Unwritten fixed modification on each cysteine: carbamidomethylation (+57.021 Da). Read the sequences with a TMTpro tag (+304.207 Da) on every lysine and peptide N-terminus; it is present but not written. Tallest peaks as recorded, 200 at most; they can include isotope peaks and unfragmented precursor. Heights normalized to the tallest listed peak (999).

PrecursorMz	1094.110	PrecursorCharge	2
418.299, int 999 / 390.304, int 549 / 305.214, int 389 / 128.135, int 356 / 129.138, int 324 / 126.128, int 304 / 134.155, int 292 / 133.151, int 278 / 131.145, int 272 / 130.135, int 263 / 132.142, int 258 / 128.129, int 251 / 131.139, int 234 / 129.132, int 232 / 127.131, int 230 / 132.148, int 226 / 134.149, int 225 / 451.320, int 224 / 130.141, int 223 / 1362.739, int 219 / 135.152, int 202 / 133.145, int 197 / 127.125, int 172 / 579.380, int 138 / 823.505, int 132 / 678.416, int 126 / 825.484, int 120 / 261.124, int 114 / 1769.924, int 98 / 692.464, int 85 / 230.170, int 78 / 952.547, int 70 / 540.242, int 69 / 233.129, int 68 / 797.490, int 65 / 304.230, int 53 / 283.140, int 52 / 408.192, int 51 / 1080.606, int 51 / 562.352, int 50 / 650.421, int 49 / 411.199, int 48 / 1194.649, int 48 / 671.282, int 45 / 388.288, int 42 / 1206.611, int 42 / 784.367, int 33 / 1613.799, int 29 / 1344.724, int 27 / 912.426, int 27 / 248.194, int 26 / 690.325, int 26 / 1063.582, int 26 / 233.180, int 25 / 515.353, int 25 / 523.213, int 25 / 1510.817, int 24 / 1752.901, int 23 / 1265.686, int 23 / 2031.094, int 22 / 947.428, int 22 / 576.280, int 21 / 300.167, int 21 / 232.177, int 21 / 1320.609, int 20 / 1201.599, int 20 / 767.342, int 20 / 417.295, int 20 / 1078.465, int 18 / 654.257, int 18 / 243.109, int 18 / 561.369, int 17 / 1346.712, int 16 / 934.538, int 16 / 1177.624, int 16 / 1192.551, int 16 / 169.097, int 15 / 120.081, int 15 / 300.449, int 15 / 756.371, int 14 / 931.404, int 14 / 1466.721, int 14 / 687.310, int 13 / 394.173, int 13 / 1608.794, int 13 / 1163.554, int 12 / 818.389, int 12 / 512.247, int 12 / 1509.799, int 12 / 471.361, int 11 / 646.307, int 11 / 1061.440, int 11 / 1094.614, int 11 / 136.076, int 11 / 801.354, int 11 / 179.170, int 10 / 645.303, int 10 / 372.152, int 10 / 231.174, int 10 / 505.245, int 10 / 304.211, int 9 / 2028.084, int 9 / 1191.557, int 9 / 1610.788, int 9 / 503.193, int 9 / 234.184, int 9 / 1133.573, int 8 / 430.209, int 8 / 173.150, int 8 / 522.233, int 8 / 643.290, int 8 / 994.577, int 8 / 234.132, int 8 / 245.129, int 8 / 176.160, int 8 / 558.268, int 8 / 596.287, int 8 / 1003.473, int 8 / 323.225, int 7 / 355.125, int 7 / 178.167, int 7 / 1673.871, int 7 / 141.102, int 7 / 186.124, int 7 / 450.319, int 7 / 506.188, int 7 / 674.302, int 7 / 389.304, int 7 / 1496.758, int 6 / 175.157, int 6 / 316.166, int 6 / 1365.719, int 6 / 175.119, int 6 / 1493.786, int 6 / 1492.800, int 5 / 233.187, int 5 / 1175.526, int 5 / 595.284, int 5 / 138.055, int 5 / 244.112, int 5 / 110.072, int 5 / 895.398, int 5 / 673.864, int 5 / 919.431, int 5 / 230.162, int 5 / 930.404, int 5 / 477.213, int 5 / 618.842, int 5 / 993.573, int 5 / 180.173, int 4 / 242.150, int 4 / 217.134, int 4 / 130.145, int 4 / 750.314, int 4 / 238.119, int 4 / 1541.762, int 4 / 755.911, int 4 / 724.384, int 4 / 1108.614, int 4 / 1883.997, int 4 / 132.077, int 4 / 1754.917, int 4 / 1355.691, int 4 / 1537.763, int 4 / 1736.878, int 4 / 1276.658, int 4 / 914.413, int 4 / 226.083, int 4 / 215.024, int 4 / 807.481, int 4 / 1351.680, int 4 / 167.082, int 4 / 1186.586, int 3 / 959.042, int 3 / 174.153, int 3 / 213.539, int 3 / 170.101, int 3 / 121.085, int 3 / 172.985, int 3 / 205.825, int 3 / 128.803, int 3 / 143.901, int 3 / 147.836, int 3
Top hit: IPYFPANQEMLQK - very high, 99%
PTMs: only the fixed ones
Intensity explained: 88%
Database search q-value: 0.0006
Organism: Homo sapiens
Measured neutral mass: 2186.205 Da
Peak identities:
120.08  Imm-F
121.09  Imm-F iso1
126.13  reporter ion
127.13  reporter ion
127.13  reporter ion
128.13  reporter ion
128.14  reporter ion
129.13  reporter ion
129.14  reporter ion
130.14  reporter ion
130.14  reporter ion
130.15  reporter ion
131.14  reporter ion
131.15  reporter ion
132.14  reporter ion
132.15  reporter ion
133.15  reporter ion
133.15  reporter ion
134.15  reporter ion
134.16  reporter ion
135.15  reporter ion
136.08  Imm-Y
141.10  internal PA-CO
169.10  internal PA
170.10  internal PA iso1
217.13  internal FP-CO
233.13  internal PY-CO
234.13  internal PY-CO iso1
242.15  internal LQ
243.11  internal NQ
244.11  internal NQ iso1
245.13  internal FP
261.12  internal PY
283.14  internal PAN
305.21  tag ion
316.17  internal FPA
372.15  internal NQE
390.30  a1
408.19  internal PYF
411.20  internal PANQ
418.30  b1
430.21  internal FPAN
451.32  y1
503.19  internal NQEM
505.25  internal PYFP
515.35  b2
540.24  internal PANQE
561.37  y2-H2O
562.35  y2-NH3
576.28  internal PYFPA
579.38  y2
650.42  a3
671.28  internal PANQEM
678.42  b3
690.33  internal PYFPAN
692.46  y3
797.49  a4
807.48  b4-H2O
823.51  y4
825.48  b4
934.54  y5-H2O
952.55  y5
993.57  b6
1063.58  y6-NH3
1080.61  y6
1177.62  y7-NH3
1194.65  y7
1265.69  y8
1344.72  y9-H2O
1346.71  b9-H2O
1362.74  y9
1509.80  y10
1752.90  y12-NH3
1769.92  y12

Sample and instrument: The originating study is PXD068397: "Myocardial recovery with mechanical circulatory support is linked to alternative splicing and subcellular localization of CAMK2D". The sample originates from Homo sapiens. The enzyme used for digestion was trypsin. What were the spectra measured on? Q Exactive HF-X. Note that fragments of known charge are reported as if singly charged.